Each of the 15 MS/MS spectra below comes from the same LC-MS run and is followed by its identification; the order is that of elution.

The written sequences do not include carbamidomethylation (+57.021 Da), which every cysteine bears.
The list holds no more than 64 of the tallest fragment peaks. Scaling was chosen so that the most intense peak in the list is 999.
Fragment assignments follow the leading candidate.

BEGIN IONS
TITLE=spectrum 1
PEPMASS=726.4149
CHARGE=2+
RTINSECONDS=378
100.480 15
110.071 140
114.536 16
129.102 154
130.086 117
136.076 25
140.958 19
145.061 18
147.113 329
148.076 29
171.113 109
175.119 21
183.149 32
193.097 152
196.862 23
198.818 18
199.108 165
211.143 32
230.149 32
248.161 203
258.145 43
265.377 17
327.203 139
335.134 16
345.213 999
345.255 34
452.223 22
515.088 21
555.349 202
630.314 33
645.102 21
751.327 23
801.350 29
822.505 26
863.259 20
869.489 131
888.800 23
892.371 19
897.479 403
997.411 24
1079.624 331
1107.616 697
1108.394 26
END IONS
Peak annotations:
147.113  y1
248.161  y2
345.213  y3
555.349  y5
822.505  y8
145.061  b2
630.314  b6
897.479  b9
1107.616  b11
129.102  y1-H2O
130.086  y1-NH3
230.149  y2-H2O
327.203  y3-H2O
869.489  a9
1079.624  a11
171.113  internal-PT-CO
183.149  internal-PI-CO
199.108  internal-PT
211.143  internal-PI
Shortlist:
- SGSEIRGPIPLPTK, probability 90%
Precursor error: +0.6 ppm
Intensity explained: 84%
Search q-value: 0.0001
Protein: Small ribosomal subunit protein uS10 (rpsJ, P66328)

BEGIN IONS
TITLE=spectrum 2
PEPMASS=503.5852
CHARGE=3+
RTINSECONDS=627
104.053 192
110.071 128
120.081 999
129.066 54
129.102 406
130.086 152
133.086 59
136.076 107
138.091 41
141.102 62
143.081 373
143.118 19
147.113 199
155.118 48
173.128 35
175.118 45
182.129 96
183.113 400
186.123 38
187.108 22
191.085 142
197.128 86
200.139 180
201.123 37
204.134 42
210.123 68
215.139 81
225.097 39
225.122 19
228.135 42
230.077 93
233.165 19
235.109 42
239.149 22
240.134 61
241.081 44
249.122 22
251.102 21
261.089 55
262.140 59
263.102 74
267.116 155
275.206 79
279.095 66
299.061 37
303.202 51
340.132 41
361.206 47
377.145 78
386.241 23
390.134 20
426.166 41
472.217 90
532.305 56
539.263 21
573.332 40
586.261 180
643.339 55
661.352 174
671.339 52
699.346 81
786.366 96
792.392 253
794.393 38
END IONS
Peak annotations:
147.113  y1
275.206  y2
532.305  y4
661.352  y5
792.392  y6
228.135  b2
129.102  y1-H2O
130.086  y1-NH3
386.241  y3-NH3
643.339  y5-H2O
210.123  b2-H2O
472.217  b4-H2O
586.261  b5-H2O
699.346  b6-H2O
200.139  a2
230.077  internal-DN
235.109  internal-FD-CO
261.089  internal-ME
263.102  internal-FD
377.145  internal-FDN
390.134  internal-MEE
104.053  imm(M)
120.081  imm(F)
Shortlist:
- QVFDNIMEEQKK, probability 99%
Precursor error: -0.2 ppm
Intensity explained: 55%
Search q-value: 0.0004

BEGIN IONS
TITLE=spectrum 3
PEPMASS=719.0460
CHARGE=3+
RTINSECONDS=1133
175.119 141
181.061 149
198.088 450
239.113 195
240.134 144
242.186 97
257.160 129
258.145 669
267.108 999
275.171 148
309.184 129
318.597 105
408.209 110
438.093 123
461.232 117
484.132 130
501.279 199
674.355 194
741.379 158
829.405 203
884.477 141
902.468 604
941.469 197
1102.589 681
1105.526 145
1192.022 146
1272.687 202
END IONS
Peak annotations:
275.171  y2
461.232  y4
674.355  y6
902.468  y8
1102.589  y10
1272.687  y12
267.108  b2
741.379  b14++
257.160  y2-H2O
258.145  y2-NH3
239.113  a2
Shortlist:
- HEKNGAFVGISLEVGRADQK, probability 90%
Precursor error: -0.9 ppm
Intensity explained: 61%
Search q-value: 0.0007

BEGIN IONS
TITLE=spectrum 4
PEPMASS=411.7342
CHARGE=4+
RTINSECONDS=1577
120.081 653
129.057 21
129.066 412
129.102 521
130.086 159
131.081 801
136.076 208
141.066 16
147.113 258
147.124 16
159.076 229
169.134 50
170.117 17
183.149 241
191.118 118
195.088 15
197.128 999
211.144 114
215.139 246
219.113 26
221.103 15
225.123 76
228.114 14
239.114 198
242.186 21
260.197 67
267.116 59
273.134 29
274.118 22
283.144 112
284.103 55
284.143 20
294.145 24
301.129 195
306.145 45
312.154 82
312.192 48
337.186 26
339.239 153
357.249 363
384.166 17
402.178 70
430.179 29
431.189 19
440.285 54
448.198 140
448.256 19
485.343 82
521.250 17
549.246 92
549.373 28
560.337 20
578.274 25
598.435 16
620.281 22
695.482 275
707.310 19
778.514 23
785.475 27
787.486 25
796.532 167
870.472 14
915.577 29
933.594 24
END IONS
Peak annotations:
147.113  y1
260.197  y2
357.249  y3
485.343  y4
598.435  y5
695.482  y6
796.532  y7
933.594  y8
129.102  y1-H2O
130.086  y1-NH3
242.186  y2-H2O
339.239  y3-H2O
778.514  y7-H2O
915.577  y8-H2O
225.123  b2-H2O
312.154  b3-H2O
215.139  a2
306.145  internal-SAF
312.192  internal-TPL
384.166  internal-YHT-H2O
402.178  internal-YHT
440.285  internal-TPLK
448.198  internal-FYH
549.246  internal-FYHT
549.373  internal-PLKPI
120.081  imm(F)
136.076  imm(Y)
Shortlist:
- EISAFYHTPLKPIK, probability 99%
Precursor error: -0.4 ppm
Intensity explained: 49%
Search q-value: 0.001
Protein: Phenylalanine--tRNA ligase beta subunit (pheT, P56145)

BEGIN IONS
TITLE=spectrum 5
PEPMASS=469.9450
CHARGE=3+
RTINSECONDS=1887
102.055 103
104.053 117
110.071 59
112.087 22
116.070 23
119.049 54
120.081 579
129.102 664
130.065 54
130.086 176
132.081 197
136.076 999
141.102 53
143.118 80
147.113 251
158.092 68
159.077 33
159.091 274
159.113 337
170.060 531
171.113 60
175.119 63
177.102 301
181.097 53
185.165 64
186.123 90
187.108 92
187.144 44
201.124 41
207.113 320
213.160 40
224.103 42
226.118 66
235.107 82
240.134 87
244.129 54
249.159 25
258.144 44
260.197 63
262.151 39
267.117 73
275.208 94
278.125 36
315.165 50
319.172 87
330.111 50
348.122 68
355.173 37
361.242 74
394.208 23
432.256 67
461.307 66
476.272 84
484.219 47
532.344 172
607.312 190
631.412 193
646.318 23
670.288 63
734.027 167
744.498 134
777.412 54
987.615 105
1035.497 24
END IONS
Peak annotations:
147.113  y1
275.208  y2
461.307  y4
532.344  y5
631.412  y6
744.498  y7
987.615  y10
235.107  b2
777.412  b8
129.102  y1-H2O
130.086  y1-NH3
646.318  b7-H2O
207.113  a2
226.118  internal-SVG-H2O
240.134  internal-ASV-H2O
244.129  internal-SVG
258.144  internal-ASV
315.165  internal-ASVG
136.076  imm(Y)
Shortlist:
- YASVGSVIVASVKK, probability 99%
Precursor error: -0.1 ppm
Intensity explained: 44%
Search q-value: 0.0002
Protein: Large ribosomal subunit protein uL14 (rplN, P56039)
Looks chimeric with: WGKEEGIMDTIK (3+, m/z 469.57): y2 260.197, y3 361.242, y4 476.272, y5 607.312, y9 1035.497

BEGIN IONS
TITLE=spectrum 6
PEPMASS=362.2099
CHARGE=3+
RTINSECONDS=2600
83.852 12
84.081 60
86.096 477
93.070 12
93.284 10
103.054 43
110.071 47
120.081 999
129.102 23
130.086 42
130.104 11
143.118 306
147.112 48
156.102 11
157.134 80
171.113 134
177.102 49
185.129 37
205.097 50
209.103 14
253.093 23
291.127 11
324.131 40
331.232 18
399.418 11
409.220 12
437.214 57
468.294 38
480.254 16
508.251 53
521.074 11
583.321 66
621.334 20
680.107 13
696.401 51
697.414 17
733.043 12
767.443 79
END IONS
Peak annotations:
147.112  y1
331.232  y3
468.294  y4
583.321  y5
696.401  y6
767.443  y7
205.097  b2
129.102  y1-H2O
130.086  y1-NH3
177.102  a2
143.118  internal-GL-CO
157.134  internal-LA-CO
171.113  internal-GL
185.129  internal-LA
209.103  internal-HA
253.093  internal-DH
324.131  internal-DHA
437.214  internal-ALDH
84.081  imm(K-NH3)
86.096  imm(L/I)
110.071  imm(H)
120.081  imm(F)
Shortlist:
- FGLALDHALK, probability 99%
Precursor error: +0.2 ppm
Intensity explained: 91%
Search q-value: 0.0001
Protein: tRNA-specific 2-thiouridylase MnmA (mnmA, O25893)

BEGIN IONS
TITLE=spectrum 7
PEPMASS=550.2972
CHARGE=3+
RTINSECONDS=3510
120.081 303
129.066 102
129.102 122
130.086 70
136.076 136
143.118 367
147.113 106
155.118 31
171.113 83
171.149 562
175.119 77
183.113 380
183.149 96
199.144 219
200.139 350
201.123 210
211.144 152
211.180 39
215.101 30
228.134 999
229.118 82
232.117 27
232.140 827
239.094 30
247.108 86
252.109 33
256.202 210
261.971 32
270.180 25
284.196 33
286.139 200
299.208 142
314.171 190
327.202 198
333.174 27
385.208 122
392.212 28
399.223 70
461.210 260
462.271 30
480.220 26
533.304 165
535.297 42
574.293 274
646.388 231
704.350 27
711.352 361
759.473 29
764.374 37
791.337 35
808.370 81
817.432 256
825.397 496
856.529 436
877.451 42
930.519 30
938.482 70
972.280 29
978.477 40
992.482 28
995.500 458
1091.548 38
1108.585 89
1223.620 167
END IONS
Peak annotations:
175.119  y1
232.140  y2
461.210  y4
574.293  y5
711.352  y6
825.397  y7
938.482  y8
995.500  y9
1108.585  y10
1223.620  y11
129.066  b2
228.134  b3
327.202  b4
808.370  y7-NH3
978.477  y9-NH3
200.139  a3
299.208  a4
143.118  internal-AV-CO
171.113  internal-AV
171.149  internal-VV-CO
199.144  internal-VV
201.123  internal-DI-CO
215.101  internal-VD
229.118  internal-DI
252.109  internal-NH
270.180  internal-AVV
284.196  internal-IGI
286.139  internal-DIG
314.171  internal-VVD
385.208  internal-VDIG
399.223  internal-DIGI
480.220  internal-HLND
Shortlist:
- GAVVVDIGINHLNDGR, probability 99%
Precursor error: +0.3 ppm
Intensity explained: 68%
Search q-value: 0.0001
Protein: Bifunctional protein FolD (folD, P56467)

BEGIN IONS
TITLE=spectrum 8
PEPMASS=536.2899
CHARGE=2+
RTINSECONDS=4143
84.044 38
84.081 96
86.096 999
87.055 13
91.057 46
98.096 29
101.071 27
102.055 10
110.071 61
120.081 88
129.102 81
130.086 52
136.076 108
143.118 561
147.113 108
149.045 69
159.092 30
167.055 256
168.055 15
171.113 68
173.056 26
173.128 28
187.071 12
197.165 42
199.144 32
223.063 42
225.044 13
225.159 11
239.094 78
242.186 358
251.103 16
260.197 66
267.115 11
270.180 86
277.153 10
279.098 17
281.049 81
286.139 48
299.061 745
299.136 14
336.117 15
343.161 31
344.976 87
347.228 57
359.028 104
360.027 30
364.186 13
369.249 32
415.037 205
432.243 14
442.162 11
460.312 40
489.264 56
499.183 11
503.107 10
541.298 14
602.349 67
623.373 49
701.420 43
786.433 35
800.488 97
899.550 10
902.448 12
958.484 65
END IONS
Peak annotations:
147.113  y1
260.197  y2
347.228  y3
460.312  y4
623.373  y5
786.433  y6
958.484  y8
171.113  b2
286.139  b3
129.102  y1-H2O
130.086  y1-NH3
242.186  y2-H2O
143.118  a2
173.056  internal-GD
251.103  internal-DY-CO
277.153  internal-YL
279.098  internal-DY
336.117  internal-GDY
364.186  internal-YLS
442.162  internal-DYY
499.183  internal-GDYY
84.081  imm(K-NH3)
86.096  imm(L/I)
136.076  imm(Y)
Shortlist:
- LGDYYLSLK, probability 99%
Precursor error: +0.4 ppm
Intensity explained: 52%
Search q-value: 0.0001
Protein: Uncharacterized protein HP_1429 (HP_1429, O25971)

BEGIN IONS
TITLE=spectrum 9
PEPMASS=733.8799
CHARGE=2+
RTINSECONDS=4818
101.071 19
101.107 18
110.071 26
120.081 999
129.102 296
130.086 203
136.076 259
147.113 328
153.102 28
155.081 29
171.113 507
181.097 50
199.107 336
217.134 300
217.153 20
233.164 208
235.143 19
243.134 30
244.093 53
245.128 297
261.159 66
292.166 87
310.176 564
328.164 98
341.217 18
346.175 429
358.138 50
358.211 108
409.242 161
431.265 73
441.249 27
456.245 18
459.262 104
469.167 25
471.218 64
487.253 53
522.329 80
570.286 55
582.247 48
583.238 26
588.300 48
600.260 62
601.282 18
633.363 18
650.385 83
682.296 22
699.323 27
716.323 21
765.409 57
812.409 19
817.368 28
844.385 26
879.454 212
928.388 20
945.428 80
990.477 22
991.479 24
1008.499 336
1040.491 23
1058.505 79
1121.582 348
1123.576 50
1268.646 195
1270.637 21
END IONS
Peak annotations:
147.113  y1
310.176  y2
409.242  y3
522.329  y4
650.385  y5
765.409  y6
879.454  y7
1008.499  y8
1121.582  y9
1268.646  y10
199.107  b2
346.175  b3
459.262  b4
588.300  b5
817.368  b7
945.428  b8
1058.505  b9
129.102  y1-H2O
130.086  y1-NH3
292.166  y2-H2O
633.363  y5-NH3
990.477  y8-H2O
991.479  y8-NH3
181.097  b2-H2O
328.164  b3-H2O
441.249  b4-H2O
570.286  b5-H2O
1040.491  b9-H2O
171.113  a2
431.265  a4
217.134  internal-PF-CO
233.164  internal-FL-CO
243.134  internal-LE
244.093  internal-EN
245.128  internal-PF
261.159  internal-FL
341.217  internal-QLV
358.138  internal-NDQ
358.211  internal-PFL
456.245  internal-DQLV
471.218  internal-NDQL
487.253  internal-PFLE
716.323  internal-PFLEND
101.071  imm(Q)
101.107  imm(K)
120.081  imm(F)
136.076  imm(Y)
Shortlist:
- TPFLENDQLVYK, probability 99%
Precursor error: -0.0 ppm
Intensity explained: 94%
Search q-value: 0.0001
Protein: Phosphogluconate dehydratase (edd, Q9ZKB3)

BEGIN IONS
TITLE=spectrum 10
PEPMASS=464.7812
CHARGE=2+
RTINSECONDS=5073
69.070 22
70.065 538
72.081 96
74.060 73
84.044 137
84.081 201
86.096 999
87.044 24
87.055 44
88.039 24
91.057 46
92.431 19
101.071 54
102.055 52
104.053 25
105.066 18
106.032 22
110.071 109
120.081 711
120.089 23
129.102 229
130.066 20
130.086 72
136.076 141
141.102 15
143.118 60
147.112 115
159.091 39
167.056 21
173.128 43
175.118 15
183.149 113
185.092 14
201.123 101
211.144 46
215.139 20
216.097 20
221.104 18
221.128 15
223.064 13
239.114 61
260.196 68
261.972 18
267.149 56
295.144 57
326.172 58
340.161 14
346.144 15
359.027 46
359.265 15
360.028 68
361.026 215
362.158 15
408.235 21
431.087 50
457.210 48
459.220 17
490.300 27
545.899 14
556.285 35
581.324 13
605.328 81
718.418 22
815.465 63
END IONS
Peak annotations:
147.112  y1
260.196  y2
359.265  y3
490.300  y4
605.328  y5
718.418  y6
815.465  y7
408.235  y7++
211.144  b2
129.102  y1-H2O
130.086  y1-NH3
183.149  a2
326.172  internal-PLD
346.144  internal-DMV
457.210  internal-PLDM
70.065  imm(P)
72.081  imm(V)
84.081  imm(K-NH3)
86.096  imm(L/I)
88.039  imm(D)
104.053  imm(M)
Shortlist:
- IPLDMVLK, probability 99%
Precursor error: +1.6 ppm
Intensity explained: 53%
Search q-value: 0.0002
Protein: Ribosomal RNA small subunit methyltransferase E (rsmE, O25138)

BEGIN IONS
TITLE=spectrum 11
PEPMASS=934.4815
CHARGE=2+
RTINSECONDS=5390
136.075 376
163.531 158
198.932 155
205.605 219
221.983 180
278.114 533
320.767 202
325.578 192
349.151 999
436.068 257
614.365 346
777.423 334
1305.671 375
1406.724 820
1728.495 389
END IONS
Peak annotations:
614.365  y6
777.423  y7
1305.671  y12
1406.724  y13
278.114  b2
349.151  b3
136.075  imm(Y)
Shortlist:
- YNALTNTAEIYPIAGTR, probability 90%
Precursor error: +0.5 ppm
Intensity explained: 68%
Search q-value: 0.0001
Protein: Anthranilate synthase component 1 (trpE, O25869)

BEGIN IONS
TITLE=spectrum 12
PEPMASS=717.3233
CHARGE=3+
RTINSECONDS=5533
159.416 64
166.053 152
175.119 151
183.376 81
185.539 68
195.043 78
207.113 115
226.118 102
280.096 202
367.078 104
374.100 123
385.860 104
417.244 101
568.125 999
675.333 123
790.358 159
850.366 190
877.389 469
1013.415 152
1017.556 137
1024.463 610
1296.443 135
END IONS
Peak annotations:
175.119  y1
417.244  y3
675.333  y5
790.358  y6
877.389  y7
1024.463  y8
850.366  b7
1013.415  b8
Shortlist:
- EKFDSNEYIFSDEELER, probability 99%
Precursor error: -0.3 ppm
Intensity explained: 44%
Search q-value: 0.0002

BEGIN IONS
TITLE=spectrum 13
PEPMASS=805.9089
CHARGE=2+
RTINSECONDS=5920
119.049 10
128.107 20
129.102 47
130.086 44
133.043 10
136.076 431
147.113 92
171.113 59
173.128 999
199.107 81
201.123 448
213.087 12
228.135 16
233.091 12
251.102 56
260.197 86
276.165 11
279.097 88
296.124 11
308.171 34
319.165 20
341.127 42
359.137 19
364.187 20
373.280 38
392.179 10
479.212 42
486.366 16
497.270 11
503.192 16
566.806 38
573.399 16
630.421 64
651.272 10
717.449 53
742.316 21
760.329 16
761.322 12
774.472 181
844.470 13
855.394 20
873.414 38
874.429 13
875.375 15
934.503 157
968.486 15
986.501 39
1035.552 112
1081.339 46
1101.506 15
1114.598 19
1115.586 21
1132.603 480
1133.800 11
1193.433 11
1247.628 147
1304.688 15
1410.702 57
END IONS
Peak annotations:
147.113  y1
260.197  y2
373.280  y3
486.366  y4
573.399  y5
630.421  y6
717.449  y7
774.472  y8
934.503  y9
1035.552  y10
1132.603  y11
566.806  y11++
1247.628  y12
1410.702  y13
201.123  b2
364.187  b3
479.212  b4
129.102  y1-H2O
130.086  y1-NH3
1114.598  y11-H2O
1115.586  y11-NH3
173.128  a2
171.113  internal-PT-CO
199.107  internal-PT
213.087  internal-DP
251.102  internal-YD-CO
279.097  internal-YD
341.127  internal-PTC-H2O
359.137  internal-PTC
392.179  internal-IYD
503.192  internal-PTCGS
133.043  imm(C(cam))
136.076  imm(Y)
Shortlist:
- SIYDPTCGSGSLLLK, probability 99%
Precursor error: +0.7 ppm
Intensity explained: 90%
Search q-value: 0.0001

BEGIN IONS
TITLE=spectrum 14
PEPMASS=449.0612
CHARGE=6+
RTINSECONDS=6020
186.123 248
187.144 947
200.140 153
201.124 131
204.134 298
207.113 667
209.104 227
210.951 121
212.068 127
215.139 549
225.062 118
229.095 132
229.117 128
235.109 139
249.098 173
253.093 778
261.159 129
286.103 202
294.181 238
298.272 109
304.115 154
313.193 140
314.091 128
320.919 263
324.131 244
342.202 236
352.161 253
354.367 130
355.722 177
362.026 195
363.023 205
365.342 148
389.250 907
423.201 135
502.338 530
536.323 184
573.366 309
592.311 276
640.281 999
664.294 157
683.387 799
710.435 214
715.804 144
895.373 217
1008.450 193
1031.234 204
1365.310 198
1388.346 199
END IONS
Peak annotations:
261.159  y2
389.250  y3
502.338  y4
573.366  y5
710.435  y6
355.722  y6++
235.109  b2
895.373  b7
1008.450  b8
207.113  a2
286.103  internal-SES-H2O
304.115  internal-SES
324.131  internal-DHA
352.161  internal-VDH
423.201  internal-VDHA
Shortlist:
- AYEHEQHISESINNIVDHAIKNK, probability 90%
Precursor error: -0.8 ppm
Intensity explained: 33%
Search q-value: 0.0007
Protein: Ferritin (AA973_03350, A0A1A9H868)

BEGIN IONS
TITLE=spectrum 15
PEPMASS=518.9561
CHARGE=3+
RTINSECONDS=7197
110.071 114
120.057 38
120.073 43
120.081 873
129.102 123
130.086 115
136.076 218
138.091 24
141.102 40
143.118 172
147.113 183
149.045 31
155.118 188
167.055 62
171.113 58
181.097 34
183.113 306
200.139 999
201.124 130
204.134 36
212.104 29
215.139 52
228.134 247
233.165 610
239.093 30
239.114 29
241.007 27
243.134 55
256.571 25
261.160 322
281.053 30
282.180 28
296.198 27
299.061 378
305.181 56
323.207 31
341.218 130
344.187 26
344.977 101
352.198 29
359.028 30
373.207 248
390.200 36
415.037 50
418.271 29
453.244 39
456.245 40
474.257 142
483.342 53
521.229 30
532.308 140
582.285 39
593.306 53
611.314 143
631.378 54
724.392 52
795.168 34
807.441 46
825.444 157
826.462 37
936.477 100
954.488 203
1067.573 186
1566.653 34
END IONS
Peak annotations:
147.113  y1
373.207  y3
474.257  y4
611.314  y5
724.392  y6
825.444  y7
954.488  y8
1067.573  y9
228.134  b2
341.218  b3
129.102  y1-H2O
130.086  y1-NH3
456.245  y4-H2O
593.306  y5-H2O
807.441  y7-H2O
936.477  y8-H2O
323.207  b3-H2O
200.139  a2
215.139  internal-TI
233.165  internal-LF-CO
239.114  internal-HT
243.134  internal-LE
261.160  internal-LF
352.198  internal-TIH
390.200  internal-FLE
453.244  internal-TIHT
110.071  imm(H)
120.081  imm(F)
Shortlist:
- NLLFLETIHTPEK, probability 99%
Precursor error: +0.7 ppm
Intensity explained: 67%
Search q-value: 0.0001
Protein: Ribosome maturation factor RimM (rimM, A0A0B2E3E8)

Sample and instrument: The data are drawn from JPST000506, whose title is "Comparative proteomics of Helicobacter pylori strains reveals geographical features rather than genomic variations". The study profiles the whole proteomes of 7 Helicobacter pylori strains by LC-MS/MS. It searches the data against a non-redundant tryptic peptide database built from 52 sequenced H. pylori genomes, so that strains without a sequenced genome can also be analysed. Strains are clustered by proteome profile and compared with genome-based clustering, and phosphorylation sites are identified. Sample details: organism: Helicobacter pylori. Proteins were proteolysed with trypsin.